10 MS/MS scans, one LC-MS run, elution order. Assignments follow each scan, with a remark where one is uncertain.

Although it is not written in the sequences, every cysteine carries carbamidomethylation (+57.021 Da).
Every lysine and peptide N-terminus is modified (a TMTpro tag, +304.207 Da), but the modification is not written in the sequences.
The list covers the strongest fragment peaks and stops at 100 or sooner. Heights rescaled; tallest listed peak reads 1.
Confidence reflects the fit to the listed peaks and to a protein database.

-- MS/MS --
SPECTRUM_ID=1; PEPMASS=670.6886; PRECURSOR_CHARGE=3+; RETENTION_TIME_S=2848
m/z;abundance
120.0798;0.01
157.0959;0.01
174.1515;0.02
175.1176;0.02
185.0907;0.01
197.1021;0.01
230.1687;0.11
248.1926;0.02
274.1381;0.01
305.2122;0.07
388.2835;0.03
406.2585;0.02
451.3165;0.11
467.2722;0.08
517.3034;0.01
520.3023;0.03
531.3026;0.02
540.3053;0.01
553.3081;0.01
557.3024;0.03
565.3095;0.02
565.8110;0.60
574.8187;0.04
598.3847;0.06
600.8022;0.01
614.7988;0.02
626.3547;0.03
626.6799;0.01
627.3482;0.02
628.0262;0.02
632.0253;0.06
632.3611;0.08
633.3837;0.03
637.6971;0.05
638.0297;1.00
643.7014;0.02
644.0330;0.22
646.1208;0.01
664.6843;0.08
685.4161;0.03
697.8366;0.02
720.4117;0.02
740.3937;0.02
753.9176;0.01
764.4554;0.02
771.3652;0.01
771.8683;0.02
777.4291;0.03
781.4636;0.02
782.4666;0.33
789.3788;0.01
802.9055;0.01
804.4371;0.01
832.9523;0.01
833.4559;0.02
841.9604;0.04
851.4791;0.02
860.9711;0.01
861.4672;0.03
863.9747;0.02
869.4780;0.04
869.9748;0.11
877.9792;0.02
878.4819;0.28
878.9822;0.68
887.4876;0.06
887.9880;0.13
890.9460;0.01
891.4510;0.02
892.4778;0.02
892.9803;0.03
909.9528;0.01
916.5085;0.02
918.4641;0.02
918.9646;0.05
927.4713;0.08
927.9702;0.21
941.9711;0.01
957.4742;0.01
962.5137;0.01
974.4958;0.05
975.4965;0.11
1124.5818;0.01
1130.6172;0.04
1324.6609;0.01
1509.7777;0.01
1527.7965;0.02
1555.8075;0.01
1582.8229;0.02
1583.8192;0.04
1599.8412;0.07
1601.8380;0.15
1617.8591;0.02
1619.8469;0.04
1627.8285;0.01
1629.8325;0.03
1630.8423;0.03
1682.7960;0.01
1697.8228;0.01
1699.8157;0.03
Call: TNLSGRQS(+79.97)PSFK (near certain, 99%)
Assigned peaks: 120.0798 (imm(F)), 157.0959 (int. PS-CO), 185.0907 (int. PS), 305.2122 (intact tag), 406.2585 (b1), 451.3165 (y1), 467.2722 (b6(2+)), 520.3023 (b2), 531.3026 (b7(2+)), 565.8110 (b8-H3PO4(2+)), 598.3847 (y2), 614.7988 (b8(2+)), 633.3837 (b3), 638.0297 (parent-H3PO4(3+)), 664.6843 (parent-H2O(3+)), 685.4161 (y3), 697.8366 (b10-H2O(2+)), 720.4117 (b4), 753.9176 (y11-H3PO4(2+)), 764.4554 (y4-H2O), 771.3652 (b11-H2O(2+)), 771.8683 (b11-NH3(2+)), 777.4291 (b5), 782.4666 (y4), 802.9055 (y11(2+)), 851.4791 (y5-H3PO4), 916.5085 (b6-NH3), 1130.6172 (b8-H3PO4)

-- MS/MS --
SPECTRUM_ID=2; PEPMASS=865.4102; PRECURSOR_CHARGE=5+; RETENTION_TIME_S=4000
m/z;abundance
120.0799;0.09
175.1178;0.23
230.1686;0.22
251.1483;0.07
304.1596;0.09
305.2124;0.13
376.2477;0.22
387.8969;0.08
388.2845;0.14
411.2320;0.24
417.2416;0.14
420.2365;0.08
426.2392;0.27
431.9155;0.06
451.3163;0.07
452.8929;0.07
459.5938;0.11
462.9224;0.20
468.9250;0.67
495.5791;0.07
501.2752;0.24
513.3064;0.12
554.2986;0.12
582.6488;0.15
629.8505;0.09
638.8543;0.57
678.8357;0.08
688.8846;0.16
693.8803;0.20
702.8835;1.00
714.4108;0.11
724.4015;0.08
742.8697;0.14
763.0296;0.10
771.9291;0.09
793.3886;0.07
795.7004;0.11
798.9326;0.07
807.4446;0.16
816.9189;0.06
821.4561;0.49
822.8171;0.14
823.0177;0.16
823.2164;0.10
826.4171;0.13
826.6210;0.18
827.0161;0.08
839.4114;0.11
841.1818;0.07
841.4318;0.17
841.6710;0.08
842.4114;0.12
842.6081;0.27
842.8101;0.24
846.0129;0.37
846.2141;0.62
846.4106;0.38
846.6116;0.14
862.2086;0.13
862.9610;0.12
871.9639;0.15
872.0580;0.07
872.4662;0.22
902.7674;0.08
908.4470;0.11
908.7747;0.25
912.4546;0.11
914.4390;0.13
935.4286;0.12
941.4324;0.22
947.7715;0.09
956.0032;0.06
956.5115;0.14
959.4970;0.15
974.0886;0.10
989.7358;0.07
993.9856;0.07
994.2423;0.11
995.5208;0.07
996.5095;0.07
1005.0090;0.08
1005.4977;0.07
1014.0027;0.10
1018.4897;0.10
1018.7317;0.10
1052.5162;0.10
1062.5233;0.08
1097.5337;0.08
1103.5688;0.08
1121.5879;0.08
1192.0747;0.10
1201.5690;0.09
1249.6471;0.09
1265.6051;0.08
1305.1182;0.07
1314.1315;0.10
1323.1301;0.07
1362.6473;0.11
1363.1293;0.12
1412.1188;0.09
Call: AHS(+79.97)EKDQPPFGDSDDS(+79.97)VEADKSSPGIHLER (toss-up, 50%) or AHSEKDQPPFGDS(+79.97)DDS(+79.97)VEADKSSPGIHLER (long shot, 35%) or AHS(+79.97)EKDQPPFGDS(+79.97)DDSVEADKSSPGIHLER (long shot, 15%)
Assigned peaks (first sequence): 120.0799 (imm(F)), 175.1178 (y1), 304.1596 (y2), 305.2124 (intact tag), 376.2477 (b1), 411.2320 (y7(2+)), 417.2416 (y3), 452.8929 (b6(3+)), 495.5791 (b7(3+)), 513.3064 (b2), 554.2986 (y4), 629.8505 (b6-H3PO4(2+)), 678.8357 (b6(2+)), 693.8803 (b7-H3PO4(2+)), 714.4108 (y10(2+)), 724.4015 (y6), 742.8697 (b7(2+)), 771.9291 (y11(2+)), 798.9326 (y12-NH3(2+)), 807.4446 (y12(2+)), 821.4561 (y7), 862.9610 (y13-H2O(2+)), 871.9639 (y13(2+)), 872.4662 (y13(2+) isotope), 956.0032 (y15-H3PO4(2+)), 956.5115 (y15-H3PO4(2+) isotope), 995.5208 (y9), 1005.0090 (y15(2+)), 1062.5233 (y16(2+))

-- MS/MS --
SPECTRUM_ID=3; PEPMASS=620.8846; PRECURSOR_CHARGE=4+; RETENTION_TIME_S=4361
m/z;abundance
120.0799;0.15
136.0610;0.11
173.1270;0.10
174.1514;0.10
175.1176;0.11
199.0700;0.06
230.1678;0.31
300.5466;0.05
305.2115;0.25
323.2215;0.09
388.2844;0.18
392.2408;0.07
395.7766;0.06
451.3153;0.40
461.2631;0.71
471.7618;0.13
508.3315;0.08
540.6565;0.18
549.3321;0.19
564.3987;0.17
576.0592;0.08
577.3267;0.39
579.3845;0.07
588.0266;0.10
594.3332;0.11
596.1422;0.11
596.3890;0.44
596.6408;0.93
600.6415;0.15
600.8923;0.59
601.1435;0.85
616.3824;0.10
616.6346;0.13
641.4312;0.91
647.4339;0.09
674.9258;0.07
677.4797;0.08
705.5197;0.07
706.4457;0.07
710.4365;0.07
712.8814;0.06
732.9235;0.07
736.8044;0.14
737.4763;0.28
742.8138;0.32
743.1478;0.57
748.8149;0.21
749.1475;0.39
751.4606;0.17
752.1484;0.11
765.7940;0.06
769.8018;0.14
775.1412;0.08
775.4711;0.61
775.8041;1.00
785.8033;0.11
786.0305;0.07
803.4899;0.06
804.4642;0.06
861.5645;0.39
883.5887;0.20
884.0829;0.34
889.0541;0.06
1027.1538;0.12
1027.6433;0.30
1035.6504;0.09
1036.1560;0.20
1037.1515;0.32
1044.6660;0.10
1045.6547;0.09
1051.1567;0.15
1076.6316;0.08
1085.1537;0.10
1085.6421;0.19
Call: SS(+79.97)PVKKPSLLK (near certain, 98%)
Assigned peaks: 305.2115 (intact tag), 392.2408 (b1), 451.3153 (y1), 461.2631 (b2-H3PO4), 540.6565 (b6(3+)), 564.3987 (y2), 576.0592 (y7(3+)), 594.3332 (b5(2+)), 596.3890 (parent-H3PO4(4+)), 596.6408 (parent-H3PO4(4+) isotope), 616.3824 (parent-H2O(4+)), 616.6346 (parent-H2O(4+) isotope), 641.4312 (y9(3+)), 647.4339 (y6(2+)), 677.4797 (y3), 861.5645 (y5)

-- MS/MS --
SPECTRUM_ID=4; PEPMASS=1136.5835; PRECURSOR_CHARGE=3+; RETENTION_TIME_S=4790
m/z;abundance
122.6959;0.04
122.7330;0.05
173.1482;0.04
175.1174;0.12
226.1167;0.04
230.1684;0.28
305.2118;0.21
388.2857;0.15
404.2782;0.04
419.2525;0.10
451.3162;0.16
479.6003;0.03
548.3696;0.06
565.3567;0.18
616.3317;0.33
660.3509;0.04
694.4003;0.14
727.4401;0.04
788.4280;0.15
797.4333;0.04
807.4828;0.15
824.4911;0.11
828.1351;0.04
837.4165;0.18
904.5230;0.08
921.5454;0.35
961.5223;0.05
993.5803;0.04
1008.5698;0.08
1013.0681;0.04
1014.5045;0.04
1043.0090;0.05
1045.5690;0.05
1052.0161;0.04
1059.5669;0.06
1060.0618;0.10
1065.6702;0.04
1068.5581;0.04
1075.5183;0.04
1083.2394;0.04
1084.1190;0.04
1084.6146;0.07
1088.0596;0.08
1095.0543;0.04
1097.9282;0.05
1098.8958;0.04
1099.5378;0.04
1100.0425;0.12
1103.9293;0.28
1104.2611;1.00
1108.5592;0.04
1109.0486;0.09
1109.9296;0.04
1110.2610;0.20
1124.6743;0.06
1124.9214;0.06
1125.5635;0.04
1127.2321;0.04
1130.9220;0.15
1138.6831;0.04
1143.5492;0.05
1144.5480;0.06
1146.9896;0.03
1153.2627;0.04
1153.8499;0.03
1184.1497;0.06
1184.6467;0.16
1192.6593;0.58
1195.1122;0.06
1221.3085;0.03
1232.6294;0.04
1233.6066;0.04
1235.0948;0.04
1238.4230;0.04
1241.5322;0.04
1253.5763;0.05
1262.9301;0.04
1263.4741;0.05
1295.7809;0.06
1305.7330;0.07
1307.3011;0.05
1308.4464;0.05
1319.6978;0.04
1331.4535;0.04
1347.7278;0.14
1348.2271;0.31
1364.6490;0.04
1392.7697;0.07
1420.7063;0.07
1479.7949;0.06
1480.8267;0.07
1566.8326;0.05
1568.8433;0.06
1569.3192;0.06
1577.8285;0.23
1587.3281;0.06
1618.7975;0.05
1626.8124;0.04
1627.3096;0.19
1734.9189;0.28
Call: NQS(+79.97)PTEAEKPASSSLPSSPPPQLLTR (near certain, 99%)
Assigned peaks: 175.1174 (y1), 226.1167 (int. PQ), 305.2118 (intact tag), 419.2525 (b1), 616.3317 (b3-H3PO4), 727.4401 (y6), 788.4280 (b9-H3PO4(2+)), 824.4911 (y7), 837.4165 (b9(2+)), 904.5230 (y8-NH3), 921.5454 (y8), 1008.5698 (y9), 1014.5045 (b7-H3PO4), 1043.0090 (b14-H2O(2+)), 1052.0161 (b14(2+)), 1059.5669 (b15-H3PO4(2+)), 1060.0618 (b15-H3PO4(2+) isotope), 1084.1190 (y18(2+)), 1084.6146 (y18(2+) isotope), 1099.5378 (b15-H2O(2+)), 1100.0425 (b15-NH3(2+)), 1103.9293 (parent-H3PO4(3+)), 1104.2611 (parent-H3PO4(3+) isotope), 1108.5592 (b15(2+)), 1130.9220 (parent-NH3(3+)), 1143.5492 (b8-H3PO4), 1144.5480 (b8-H3PO4 isotope), 1184.1497 (y20(2+)), 1184.6467 (y20(2+) isotope), 1192.6593 (y11), 1195.1122 (b18-H3PO4(2+)), 1235.0948 (b18-H2O(2+)), 1241.5322 (b8), 1305.7330 (y12), 1347.7278 (y23(2+)), 1348.2271 (y23(2+) isotope), 1392.7697 (y13), 1479.7949 (y14), 1566.8326 (y15), 1734.9189 (y17)

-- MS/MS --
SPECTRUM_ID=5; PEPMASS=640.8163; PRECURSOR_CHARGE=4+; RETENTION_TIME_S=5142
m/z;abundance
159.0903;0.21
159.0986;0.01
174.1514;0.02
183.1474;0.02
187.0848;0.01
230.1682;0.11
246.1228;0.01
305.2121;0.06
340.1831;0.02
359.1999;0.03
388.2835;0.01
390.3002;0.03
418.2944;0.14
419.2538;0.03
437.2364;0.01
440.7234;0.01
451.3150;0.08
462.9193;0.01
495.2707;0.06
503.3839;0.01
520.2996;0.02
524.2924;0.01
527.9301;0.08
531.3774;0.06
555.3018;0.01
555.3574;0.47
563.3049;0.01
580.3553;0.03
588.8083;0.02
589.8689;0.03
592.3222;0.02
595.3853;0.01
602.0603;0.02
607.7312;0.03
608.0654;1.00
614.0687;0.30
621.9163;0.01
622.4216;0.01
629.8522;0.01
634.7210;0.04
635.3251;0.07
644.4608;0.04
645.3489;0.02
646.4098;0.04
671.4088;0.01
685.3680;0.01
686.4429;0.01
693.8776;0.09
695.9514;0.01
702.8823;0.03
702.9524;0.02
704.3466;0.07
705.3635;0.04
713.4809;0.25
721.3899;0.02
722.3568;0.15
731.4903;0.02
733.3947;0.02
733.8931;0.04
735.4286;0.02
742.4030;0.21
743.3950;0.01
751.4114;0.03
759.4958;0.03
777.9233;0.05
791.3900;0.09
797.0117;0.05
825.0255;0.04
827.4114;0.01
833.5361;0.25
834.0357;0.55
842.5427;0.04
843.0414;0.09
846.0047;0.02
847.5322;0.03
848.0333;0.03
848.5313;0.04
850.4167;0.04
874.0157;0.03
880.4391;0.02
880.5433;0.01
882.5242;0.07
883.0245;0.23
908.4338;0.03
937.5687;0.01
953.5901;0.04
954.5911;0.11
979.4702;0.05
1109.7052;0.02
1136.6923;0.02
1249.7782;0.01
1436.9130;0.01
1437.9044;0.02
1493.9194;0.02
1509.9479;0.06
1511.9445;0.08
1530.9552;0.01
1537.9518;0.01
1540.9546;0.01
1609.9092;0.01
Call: NTDSWAPPLEIVNHRS(+79.97)PSR (very likely, 95%)
Assigned peaks: 159.0903 (imm(W)), 305.2121 (intact tag), 359.1999 (y3), 419.2538 (b1), 520.2996 (b2), 524.2924 (y9-H3PO4(2+)), 527.9301 (y13(3+)), 588.8083 (y10-H3PO4(2+)), 635.3251 (b3), 645.3489 (y11-H3PO4(2+)), 693.8776 (y12-H3PO4(2+)), 704.3466 (b4-H2O), 722.3568 (b4), 742.4030 (y13-H3PO4(2+)), 777.9233 (y14-H3PO4(2+)), 791.3900 (y13(2+)), 880.4391 (a5), 908.4338 (b5), 979.4702 (b6)

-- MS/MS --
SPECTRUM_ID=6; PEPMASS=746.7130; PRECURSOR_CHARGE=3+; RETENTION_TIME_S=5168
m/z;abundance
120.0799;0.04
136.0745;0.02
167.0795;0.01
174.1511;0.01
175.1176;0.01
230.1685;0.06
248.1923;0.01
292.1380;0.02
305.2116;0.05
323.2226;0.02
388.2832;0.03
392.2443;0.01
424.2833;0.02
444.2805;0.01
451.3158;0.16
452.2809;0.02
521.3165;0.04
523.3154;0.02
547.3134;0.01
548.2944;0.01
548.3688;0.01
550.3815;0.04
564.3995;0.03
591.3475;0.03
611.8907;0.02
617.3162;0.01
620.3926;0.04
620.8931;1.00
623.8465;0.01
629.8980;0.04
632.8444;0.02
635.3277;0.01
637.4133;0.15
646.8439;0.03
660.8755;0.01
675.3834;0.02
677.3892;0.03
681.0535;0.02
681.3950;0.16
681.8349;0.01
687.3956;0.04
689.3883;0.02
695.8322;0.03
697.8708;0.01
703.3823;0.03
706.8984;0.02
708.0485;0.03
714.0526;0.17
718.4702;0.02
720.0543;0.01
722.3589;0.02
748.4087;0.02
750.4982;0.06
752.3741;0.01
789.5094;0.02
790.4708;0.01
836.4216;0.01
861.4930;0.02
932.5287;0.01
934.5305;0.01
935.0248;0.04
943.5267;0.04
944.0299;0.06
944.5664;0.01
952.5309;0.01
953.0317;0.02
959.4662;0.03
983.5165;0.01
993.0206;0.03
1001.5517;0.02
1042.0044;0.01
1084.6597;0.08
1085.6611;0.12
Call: SSS(+79.97)SLLAS(+79.97)PGHISVK (toss-up, 40%) or SS(+79.97)SSLLAS(+79.97)PGHISVK (long shot, 30%) or SSSS(+79.97)LLAS(+79.97)PGHISVK (long shot, 20%)
Assigned peaks (first sequence): 292.1380 (int. PGH), 305.2116 (intact tag), 392.2443 (b1), 444.2805 (y5(2+)), 451.3158 (y1), 521.3165 (y7(2+)), 548.2944 (b3-H3PO4), 550.3815 (y2), 591.3475 (y9-H3PO4(2+)), 620.3926 (y3-NH3), 635.3277 (b4-H3PO4), 637.4133 (y3), 695.8322 (b11-H3PO4(2+)), 714.0526 (parent-H3PO4(3+)), 748.4087 (b5-H3PO4), 750.4982 (y4), 752.3741 (b12-H3PO4(2+)), 861.4930 (b6-H3PO4), 932.5287 (b7-H3PO4), 944.5664 (y6), 959.4662 (b6)

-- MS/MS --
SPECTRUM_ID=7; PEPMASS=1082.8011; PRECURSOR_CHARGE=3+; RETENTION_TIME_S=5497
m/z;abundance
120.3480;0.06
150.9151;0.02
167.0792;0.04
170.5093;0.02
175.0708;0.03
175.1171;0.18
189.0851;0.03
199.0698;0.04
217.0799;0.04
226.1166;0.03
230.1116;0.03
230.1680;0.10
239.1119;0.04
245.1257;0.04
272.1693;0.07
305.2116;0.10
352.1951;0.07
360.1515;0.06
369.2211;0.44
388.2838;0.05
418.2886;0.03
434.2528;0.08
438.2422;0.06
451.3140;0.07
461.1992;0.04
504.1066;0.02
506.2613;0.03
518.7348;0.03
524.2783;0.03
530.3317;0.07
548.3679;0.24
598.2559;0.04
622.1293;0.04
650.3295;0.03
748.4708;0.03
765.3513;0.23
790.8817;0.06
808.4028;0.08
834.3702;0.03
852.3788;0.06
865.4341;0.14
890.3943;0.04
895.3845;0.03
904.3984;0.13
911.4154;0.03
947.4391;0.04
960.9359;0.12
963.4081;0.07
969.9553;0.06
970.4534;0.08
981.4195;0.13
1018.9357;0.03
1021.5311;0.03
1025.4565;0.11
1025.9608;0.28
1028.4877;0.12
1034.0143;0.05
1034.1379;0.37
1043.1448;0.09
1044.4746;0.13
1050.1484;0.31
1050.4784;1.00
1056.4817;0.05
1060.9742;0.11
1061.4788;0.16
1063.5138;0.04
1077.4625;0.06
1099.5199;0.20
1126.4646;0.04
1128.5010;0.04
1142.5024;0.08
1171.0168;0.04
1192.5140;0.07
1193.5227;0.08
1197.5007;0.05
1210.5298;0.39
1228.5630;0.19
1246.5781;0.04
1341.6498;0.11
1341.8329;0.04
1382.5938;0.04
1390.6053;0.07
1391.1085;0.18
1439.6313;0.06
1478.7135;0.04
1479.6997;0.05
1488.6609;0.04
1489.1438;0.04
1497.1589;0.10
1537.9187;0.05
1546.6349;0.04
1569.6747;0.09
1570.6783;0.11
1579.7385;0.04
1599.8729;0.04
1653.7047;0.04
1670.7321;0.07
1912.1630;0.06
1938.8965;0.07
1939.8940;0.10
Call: ESEDSETQPFDTHLEAYGPCLS(+79.97)PPR (near certain, 99%)
Assigned peaks: 175.1171 (y1), 189.0851 (int. SE-CO), 199.0698 (int. SE-H2O), 217.0799 (int. SE), 226.1166 (int. QP), 230.1116 (int. TQ), 239.1119 (int. TH), 245.1257 (int. PF), 272.1693 (y2), 305.2116 (intact tag), 352.1951 (y3-NH3), 360.1515 (int. PFD), 369.2211 (y3), 434.2528 (b1), 438.2422 (y4-H3PO4), 461.1992 (int. PFDT), 598.2559 (int. PFDTH), 650.3295 (b3), 765.3513 (b4), 808.4028 (y7-H3PO4), 834.3702 (b5-H2O), 852.3788 (b5), 865.4341 (y8-H3PO4), 895.3845 (b13-H2O(2+)), 904.3984 (b13(2+)), 960.9359 (b14(2+)), 963.4081 (y8), 969.9553 (y17-H3PO4(2+)), 970.4534 (y17-H3PO4(2+) isotope), 981.4195 (b6), 1018.9357 (y17(2+)), 1025.4565 (b15(2+)), 1028.4877 (y9-H3PO4), 1050.1484 (parent-H3PO4(3+)), 1050.4784 (parent-H3PO4(3+) isotope), 1060.9742 (b16(2+)), 1061.4788 (b16(2+) isotope), 1099.5199 (y10-H3PO4), 1126.4646 (y9), 1142.5024 (b17(2+)), 1171.0168 (b18(2+)), 1192.5140 (b8-H2O), 1193.5227 (b8-H2O isotope), 1197.5007 (y10), 1210.5298 (b8), 1228.5630 (y11-H3PO4), 1341.6498 (y12-H3PO4), 1390.6053 (b22-H3PO4(2+)), 1391.1085 (b22-H3PO4(2+) isotope), 1439.6313 (y12), 1478.7135 (y13-H3PO4), 1569.6747 (b11), 1570.6783 (b11 isotope), 1579.7385 (y14-H3PO4), 1653.7047 (b12-NH3), 1670.7321 (b12), 1938.8965 (y17-H3PO4), 1939.8940 (y17-H3PO4 isotope)

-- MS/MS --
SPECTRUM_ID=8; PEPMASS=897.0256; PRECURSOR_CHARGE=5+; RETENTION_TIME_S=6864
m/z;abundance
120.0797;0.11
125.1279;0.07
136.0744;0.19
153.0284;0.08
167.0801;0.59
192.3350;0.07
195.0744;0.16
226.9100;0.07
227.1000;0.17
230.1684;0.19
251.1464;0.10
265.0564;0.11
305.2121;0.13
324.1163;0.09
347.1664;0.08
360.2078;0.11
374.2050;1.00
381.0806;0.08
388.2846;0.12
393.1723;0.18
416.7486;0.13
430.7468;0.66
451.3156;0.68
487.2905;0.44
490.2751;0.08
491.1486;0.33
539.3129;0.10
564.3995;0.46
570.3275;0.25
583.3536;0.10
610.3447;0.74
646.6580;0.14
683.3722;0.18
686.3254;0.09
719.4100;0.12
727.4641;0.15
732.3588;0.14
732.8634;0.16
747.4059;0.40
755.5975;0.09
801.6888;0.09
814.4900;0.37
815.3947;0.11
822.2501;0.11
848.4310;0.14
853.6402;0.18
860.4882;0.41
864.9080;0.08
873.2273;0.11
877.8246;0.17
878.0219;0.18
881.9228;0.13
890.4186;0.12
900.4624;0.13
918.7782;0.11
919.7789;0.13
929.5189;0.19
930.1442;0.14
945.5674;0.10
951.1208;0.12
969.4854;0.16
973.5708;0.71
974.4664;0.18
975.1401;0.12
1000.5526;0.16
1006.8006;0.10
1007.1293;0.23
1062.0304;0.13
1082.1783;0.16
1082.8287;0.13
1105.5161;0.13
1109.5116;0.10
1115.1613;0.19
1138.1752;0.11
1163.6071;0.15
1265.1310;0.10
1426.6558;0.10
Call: SFAHLLPS(+79.97)PEPS(+79.97)PEGSYVGQHSQGLGGHYADSYLK (very likely, 90%)
Assigned peaks: 120.0797 (imm(F)), 136.0744 (imm(Y)), 227.1000 (int. PE), 251.1464 (int. HL), 265.0564 (int. PS(+79.97)), 305.2121 (intact tag), 374.2050 (b4(2+)), 430.7468 (b5(2+)), 451.3156 (y1), 487.2905 (b6(2+)), 491.1486 (int. PS(+79.97)PE), 539.3129 (b2), 564.3995 (y2), 570.3275 (b8-H3PO4(2+)), 610.3447 (b3), 683.3722 (b10-H3PO4(2+)), 719.4100 (a4), 727.4641 (y3), 732.3588 (b10(2+)), 732.8634 (b10(2+) isotope), 747.4059 (b4), 814.4900 (y4), 815.3947 (b12-H3PO4(2+)), 848.4310 (y13-NH3(2+)), 860.4882 (b5), 900.4624 (y14(2+)), 918.7782 (y23(3+)), 929.5189 (y5), 973.5708 (b6), 1000.5526 (y6), 1006.8006 (y25(3+)), 1007.1293 (y25(3+) isotope), 1082.1783 (y27(3+)), 1163.6071 (y7)

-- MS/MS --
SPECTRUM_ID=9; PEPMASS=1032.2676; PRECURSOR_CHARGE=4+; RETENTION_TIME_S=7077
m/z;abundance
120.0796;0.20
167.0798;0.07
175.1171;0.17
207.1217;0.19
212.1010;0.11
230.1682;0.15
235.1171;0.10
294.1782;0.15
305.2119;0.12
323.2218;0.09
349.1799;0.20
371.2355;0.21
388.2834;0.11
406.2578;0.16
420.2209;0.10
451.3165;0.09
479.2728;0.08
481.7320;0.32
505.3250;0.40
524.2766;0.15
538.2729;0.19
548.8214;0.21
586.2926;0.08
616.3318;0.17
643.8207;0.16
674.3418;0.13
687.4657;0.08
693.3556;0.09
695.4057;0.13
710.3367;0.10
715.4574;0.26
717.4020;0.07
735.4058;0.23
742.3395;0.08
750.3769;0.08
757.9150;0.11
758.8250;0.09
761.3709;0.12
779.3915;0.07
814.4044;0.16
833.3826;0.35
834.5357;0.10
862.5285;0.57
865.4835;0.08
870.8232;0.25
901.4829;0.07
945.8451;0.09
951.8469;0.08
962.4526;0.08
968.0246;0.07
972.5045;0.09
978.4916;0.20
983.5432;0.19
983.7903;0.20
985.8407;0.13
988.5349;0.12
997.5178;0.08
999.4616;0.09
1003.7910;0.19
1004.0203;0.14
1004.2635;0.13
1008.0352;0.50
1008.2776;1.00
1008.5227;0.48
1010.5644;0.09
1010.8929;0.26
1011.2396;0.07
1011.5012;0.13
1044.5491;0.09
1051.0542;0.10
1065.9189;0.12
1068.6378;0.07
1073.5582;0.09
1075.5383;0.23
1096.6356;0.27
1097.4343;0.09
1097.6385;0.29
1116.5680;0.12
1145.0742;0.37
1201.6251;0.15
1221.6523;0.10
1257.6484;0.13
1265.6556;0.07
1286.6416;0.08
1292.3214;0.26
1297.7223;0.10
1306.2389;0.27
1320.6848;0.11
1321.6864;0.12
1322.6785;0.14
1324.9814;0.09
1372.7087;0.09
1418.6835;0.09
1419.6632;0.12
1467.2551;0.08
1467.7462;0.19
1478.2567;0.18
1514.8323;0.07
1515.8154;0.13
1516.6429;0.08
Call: TVPLFPHPPVPSLSTSESKPPPQPS(+79.97)PPTS(+79.97)PVR (very likely, 85%) or TVPLFPHPPVPSLSTSESKPPPQPS(+79.97)PPT(+79.97)SPVR (long shot, 5%)
Assigned peaks (first sequence): 120.0796 (imm(F)), 175.1171 (y1), 294.1782 (int. PPV), 305.2119 (intact tag), 371.2355 (y3), 406.2578 (b1), 420.2209 (int. PPPQ), 505.3250 (b2), 548.8214 (b7(2+)), 687.4657 (a4), 695.4057 (b10(2+)), 715.4574 (b4), 735.4058 (y7-H3PO4), 758.8250 (y13(2+)), 833.3826 (y7), 834.5357 (a5), 862.5285 (b5), 870.8232 (b19(3+)), 999.4616 (y9-H3PO4), 1010.5644 (b23(3+)), 1010.8929 (b23(3+) isotope), 1068.6378 (a7), 1096.6356 (b7), 1097.4343 (y9), 1097.6385 (b7 isotope), 1418.6835 (y23(2+)), 1516.6429 (y13)

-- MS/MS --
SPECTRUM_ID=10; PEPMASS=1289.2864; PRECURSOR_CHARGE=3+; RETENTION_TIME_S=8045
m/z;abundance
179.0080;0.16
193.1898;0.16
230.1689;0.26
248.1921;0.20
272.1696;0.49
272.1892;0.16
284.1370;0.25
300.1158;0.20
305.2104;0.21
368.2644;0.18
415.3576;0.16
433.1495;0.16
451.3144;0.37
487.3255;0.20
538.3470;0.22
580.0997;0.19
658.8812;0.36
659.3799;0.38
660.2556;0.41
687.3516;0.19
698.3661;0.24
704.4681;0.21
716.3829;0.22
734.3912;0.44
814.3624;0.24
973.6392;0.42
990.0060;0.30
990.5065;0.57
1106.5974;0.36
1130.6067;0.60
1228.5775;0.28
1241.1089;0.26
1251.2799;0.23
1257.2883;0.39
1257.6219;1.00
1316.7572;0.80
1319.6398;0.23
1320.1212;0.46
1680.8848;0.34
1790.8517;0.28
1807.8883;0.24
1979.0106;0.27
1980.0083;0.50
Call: SVSSS(+79.97)PWLPQDGFDPSDYAEPMDAVVKPR (toss-up, 55%) or SVS(+79.97)SSPWLPQDGFDPSDYAEPMDAVVKPR (long shot, 15%) or SVSS(+79.97)SPWLPQDGFDPSDYAEPMDAVVKPR (long shot, 10%) or S(+79.97)VSSSPWLPQDGFDPSDYAEPMDAVVKPR (long shot, 10%)
Assigned peaks (first sequence): 272.1696 (y2), 300.1158 (int. DPS), 305.2104 (intact tag), 487.3255 (y6(2+)), 658.8812 (y9(2+)), 659.3799 (y9(2+) isotope), 660.2556 (int. PQDGFD), 704.4681 (y3), 734.3912 (b5-H3PO4), 814.3624 (b5-H2O), 973.6392 (y6), 990.0060 (y15(2+)), 990.5065 (y15(2+) isotope), 1130.6067 (b8-H3PO4), 1228.5775 (b8), 1316.7572 (y9), 1319.6398 (y21(2+)), 1979.0106 (y15), 1980.0083 (y15 isotope)

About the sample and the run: The study's record names Homo sapiens and Bos taurus. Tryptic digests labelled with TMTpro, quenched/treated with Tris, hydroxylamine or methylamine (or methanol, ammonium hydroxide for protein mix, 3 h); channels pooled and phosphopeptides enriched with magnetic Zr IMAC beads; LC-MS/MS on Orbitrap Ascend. Sample conditions: strain: Expi293; material: cell line tryptic peptides; treatment: pooled quench conditions; extract: phosphopeptide enriched (Zr IMAC); pooled channels: Tris, hydroxylamine, methylamine quench. The peptides result from digestion with trypsin. Fragment spectra were generated by HCD and measured on Orbitrap Ascend.